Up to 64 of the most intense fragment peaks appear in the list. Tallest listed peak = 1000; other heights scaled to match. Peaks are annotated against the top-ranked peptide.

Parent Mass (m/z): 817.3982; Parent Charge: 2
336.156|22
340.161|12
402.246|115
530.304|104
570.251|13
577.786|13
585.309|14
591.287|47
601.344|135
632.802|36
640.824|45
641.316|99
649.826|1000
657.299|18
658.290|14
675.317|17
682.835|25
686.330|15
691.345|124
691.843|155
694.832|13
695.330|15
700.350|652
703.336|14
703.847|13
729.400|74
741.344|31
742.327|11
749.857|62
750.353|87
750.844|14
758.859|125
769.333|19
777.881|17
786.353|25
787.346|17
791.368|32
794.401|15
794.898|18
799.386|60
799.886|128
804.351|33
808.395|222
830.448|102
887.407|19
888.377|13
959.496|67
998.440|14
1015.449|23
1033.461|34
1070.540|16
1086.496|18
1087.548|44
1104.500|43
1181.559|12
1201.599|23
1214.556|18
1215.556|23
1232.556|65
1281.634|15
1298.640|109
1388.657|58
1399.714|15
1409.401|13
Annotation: 402.246 is y3 +RQV; 530.304 is y4 +Q; 601.344 is y5 +A; 729.400 is y6 +Q; 830.448 is y7 +T; 959.496 is y8 +E; 1087.548 is y9 +Q; 1201.599 is y10 +N; 1298.640 is y11 +P; 649.826 is y11++; 700.350 is y12++ +T; 336.156 is b3 +SFT; 675.317 is b6 +PNQ; 804.351 is b7 +E; 1033.461 is b9 +TQ; 1104.500 is b10 +A; 1232.556 is b11 +Q; 1388.657 is b12 +R; 694.832 is b12++; 758.859 is b13++ +Q; 1281.634 is y11-NH3; 640.824 is y11-H2O++; 641.316 is y11-NH3++; 691.345 is y12-H2O++; 691.843 is y12-NH3++; 657.299 is b6-H2O; 658.290 is b6-NH3; 786.353 is b7-H2O; 888.377 is b8-NH3; 1015.449 is b9-H2O; 1086.496 is b10-H2O; 1214.556 is b11-H2O; 749.857 is b13-H2O++; 750.353 is b13-NH3++; 808.395 is precursor-H2O++; 340.161 is internal PNQ; 570.251 is internal PNQET; 695.330 is b12++ isotope; 1215.556 is b11-H2O isotope
Candidates: {"SFTPNQETQAQRQV": 0.99}
Mods: none; Monoisotopic mass: 1632.7856 Da; Explained intensity: 86%; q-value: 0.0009; Precursor neutral mass: 1632.782 Da; Order not fixed by the main ion series: S1-F2

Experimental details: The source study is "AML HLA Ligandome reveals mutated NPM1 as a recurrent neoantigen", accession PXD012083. Sample from Homo sapiens. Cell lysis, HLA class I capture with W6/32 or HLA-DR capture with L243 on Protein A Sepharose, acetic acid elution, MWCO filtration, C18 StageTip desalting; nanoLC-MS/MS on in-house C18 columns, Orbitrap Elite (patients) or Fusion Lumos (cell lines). Recorded for this sample: material: peripheral blood mononuclear cells; clinical group: acute myeloid leukemia; extract: HLA-bound peptides (immunoprecipitation). Note that the peptides were measured with no protease digestion. Fragmentation mode: CID.